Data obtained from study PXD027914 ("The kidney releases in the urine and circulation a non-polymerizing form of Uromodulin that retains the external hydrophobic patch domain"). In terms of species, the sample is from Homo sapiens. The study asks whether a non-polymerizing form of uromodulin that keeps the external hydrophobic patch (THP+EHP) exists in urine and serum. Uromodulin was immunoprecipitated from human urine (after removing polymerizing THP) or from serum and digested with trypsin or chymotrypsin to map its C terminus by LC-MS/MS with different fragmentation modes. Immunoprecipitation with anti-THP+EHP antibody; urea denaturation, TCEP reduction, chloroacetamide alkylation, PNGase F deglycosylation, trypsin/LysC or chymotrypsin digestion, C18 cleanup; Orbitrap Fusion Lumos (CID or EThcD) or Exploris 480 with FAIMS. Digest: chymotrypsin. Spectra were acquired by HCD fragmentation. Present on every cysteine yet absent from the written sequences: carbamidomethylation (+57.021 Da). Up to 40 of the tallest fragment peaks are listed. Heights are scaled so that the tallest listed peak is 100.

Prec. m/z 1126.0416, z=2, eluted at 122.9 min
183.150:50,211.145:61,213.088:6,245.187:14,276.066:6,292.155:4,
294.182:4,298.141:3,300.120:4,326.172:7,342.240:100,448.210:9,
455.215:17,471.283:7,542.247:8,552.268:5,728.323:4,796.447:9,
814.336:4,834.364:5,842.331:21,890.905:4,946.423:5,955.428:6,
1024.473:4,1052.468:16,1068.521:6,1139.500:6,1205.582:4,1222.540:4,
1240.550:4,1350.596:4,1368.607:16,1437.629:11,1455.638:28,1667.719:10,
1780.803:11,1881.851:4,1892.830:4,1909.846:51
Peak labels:
342.240,y3+
211.145,int. PI
1909.846,b17+
183.150,int. PI-CO
1455.638,b13+
842.331,b7+
455.215,int. PDLE
1052.468,b9+
1368.607,b12+
245.187,y2+
1780.803,b16+
1437.629,b13-H2O+
1667.719,b15+
796.447,y7+
471.283,y4+
326.172,int. PDL
276.066,b2+
1068.521,y19++
213.088,int. PD
1139.500,b10+
955.428,b17++
834.364,b15++
552.268,int. PDLEP
946.423,b17-H2O++
1240.550,b11+
1881.851,a17+
814.336,a7+
890.905,b16++
1222.540,b11-H2O+
728.323,b13++
1892.830,b17-NH3+
300.120,int. SPD
1024.473,a9+
1350.596,b12-H2O+
Peptide matches:
1. DCLGCVHPISTQSPDLEPIL | 0.99
PTMs: only the fixed ones | Elemental formula: C96H155N25O33S2 | Monoisotopic mass: 2250.0661 Da | Precursor mass error: +1.2 ppm | Matched intensity: 94% | Backbone bonds with an ion: 12 of 19 | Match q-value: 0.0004 | Stretches of unproven order: L3-H7, P8-I9, P14-D15